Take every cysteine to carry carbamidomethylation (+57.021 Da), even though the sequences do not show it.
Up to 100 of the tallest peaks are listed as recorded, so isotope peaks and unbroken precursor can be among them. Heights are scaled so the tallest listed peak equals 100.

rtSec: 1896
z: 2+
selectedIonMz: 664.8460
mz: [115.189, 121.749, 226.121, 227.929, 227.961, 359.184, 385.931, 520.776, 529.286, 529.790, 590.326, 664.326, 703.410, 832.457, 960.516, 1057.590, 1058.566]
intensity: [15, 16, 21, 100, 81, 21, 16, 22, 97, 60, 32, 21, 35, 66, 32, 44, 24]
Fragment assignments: 590.33 (y5) | 703.41 (y6) | 832.46 (y7) | 960.52 (y8) | 529.29 (y9++) | 520.78 (y9-NH3++) | 226.12 (int. PQ) | 529.79 (y9++ iso1)
Ranked matches: {"VGDPQELNSITR": "90%"}
Modified residues: none | Monoisotopic mass: 1327.6732 Da | Mass error: +3.2 ppm | Intensity explained: 52% | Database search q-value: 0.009 | Neutral mass: 1327.677 Da

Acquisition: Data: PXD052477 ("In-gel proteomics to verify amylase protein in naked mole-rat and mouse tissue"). Organisms in this study: Mus musculus and Heterocephalus glaber. Conditions of this sample: extract: in-gel tryptic digest. Proteolytic enzyme: trypsin. Setup: Orbitrap Exploris 480, HCD.